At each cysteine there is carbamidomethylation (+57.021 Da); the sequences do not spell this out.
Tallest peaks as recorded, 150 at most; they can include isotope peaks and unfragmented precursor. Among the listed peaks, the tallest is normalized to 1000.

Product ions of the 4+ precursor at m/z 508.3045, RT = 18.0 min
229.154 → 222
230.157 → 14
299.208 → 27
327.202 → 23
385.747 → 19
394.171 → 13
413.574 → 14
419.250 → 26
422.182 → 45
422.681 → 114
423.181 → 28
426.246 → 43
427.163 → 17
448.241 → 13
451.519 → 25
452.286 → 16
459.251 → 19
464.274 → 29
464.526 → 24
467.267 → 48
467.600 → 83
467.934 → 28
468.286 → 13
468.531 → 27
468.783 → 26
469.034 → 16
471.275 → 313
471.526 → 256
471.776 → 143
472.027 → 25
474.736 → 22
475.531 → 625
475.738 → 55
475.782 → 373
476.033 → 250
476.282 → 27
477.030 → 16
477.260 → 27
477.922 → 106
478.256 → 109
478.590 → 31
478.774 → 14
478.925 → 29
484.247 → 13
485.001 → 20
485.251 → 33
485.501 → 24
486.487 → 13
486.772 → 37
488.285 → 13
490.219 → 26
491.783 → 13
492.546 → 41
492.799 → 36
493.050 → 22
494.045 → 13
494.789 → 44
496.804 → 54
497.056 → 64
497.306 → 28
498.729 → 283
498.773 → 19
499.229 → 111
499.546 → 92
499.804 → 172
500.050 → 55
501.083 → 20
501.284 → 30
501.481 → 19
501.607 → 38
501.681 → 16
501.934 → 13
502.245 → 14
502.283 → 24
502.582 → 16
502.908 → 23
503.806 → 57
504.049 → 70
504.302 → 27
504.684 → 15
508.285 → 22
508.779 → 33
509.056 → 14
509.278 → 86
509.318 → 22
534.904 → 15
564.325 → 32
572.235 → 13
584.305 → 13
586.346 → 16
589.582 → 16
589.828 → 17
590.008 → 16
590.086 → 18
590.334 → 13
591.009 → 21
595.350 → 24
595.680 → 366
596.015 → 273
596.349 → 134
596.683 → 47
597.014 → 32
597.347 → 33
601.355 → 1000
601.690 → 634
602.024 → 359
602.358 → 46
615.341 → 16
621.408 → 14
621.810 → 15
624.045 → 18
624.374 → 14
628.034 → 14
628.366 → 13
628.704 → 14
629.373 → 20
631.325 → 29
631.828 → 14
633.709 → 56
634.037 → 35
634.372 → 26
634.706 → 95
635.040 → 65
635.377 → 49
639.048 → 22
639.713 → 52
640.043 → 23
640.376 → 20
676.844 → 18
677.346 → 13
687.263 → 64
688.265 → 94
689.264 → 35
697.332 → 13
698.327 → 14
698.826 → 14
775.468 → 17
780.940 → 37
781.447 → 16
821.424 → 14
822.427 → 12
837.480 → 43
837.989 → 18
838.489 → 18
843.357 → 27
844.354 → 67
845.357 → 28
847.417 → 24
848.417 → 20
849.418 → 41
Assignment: no peptide assigned

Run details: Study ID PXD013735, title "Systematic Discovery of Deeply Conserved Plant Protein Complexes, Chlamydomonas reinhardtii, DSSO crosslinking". The biological source of the sample is Chlamydomonas reinhardtii. Native lysate fractionated on BioSep SEC-s-4000; fractions crosslinked with 0.5 mM DSSO for 1 h, ultrafiltered, reduced/alkylated, digested with trypsin or chymotrypsin, C18 desalted; Orbitrap Fusion Lumos, 135 min data-dependent MS2 (CID) and MS3 (HCD) crosslink method. Recorded for this sample: run type: fraction series; strain: UTEX 90; material: whole-cell native extract; treatment: DSSO crosslinking (0.5 mM, 1 hour); extract: size exclusion chromatography fraction of native extract; fraction: SEC fraction 15. The digesting enzyme was chymotrypsin. Run on Orbitrap Fusion Lumos, fragmented with CID.